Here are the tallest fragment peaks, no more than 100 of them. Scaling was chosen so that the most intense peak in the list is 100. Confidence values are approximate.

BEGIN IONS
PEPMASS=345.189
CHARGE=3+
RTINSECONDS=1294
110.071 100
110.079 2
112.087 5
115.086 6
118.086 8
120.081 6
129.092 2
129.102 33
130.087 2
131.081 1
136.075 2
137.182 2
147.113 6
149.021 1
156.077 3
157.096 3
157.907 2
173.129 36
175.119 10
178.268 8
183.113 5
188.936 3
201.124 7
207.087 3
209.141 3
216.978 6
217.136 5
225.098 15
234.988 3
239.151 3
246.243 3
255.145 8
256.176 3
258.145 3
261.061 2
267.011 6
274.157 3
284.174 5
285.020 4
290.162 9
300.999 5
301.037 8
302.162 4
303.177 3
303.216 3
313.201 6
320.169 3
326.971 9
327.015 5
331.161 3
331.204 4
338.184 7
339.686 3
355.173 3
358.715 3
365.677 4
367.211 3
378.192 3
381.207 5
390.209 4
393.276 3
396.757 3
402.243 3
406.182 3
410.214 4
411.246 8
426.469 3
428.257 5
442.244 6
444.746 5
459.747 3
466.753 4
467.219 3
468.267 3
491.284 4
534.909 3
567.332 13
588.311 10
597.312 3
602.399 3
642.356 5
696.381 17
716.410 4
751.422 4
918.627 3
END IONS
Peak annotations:
118.086	y1 +V
255.145	y2 +H
411.246	y3 +R
567.332	y5 +GV
284.174	y5^2
696.381	y6 +E
225.098	b2 +HS
338.184	b3 +I
467.219	b4 +E
390.209	b7^2 +GVR
339.686	y6-H2O^2
207.087	b2-H2O
320.169	b3-H2O
381.207	b7-H2O^2
313.201	internal GVR
442.244	internal EGVR
110.071	H immonium
112.087	R-NH3 immonium
Best match: HSIEGVRHV
Assignment confidence: firm
Mods: none
Protein: Pre-mRNA-processing factor 39 (PRPF39, Q86UA1)
Precursor neutral mass: 1032.545 Da
Order not shown by the fragments: H1-S2, G5-V6

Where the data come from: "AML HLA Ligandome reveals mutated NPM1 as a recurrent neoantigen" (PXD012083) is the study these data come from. organism=Homo sapiens. Digestion protocol: none (no protease). Fragmented by HCD.